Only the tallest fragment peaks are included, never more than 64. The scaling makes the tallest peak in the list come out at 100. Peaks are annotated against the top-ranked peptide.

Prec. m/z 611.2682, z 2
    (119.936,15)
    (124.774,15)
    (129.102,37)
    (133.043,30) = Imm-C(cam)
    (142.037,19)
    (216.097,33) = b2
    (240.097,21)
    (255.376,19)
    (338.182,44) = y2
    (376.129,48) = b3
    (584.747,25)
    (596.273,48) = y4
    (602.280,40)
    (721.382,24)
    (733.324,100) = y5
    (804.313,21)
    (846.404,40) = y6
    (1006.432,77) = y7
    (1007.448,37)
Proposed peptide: SQC[Carbamidomethyl]LHEEYR
Confidence: secure
Formula: C50H76N16O18S
Monoisotopic mass: 1220.5244 Da
Precursor error: -2.1 ppm
Bonds covered: 5 of 8
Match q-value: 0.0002
Protein match: Very-long-chain 3-oxoacyl-CoA reductase (HSD17B12, Q53GQ0)
Protein positions: 213-221

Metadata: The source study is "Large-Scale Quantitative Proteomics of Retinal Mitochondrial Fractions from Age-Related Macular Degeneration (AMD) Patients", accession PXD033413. Biological source: Homo sapiens. Protease: trypsin. Recorded on Orbitrap Fusion Lumos.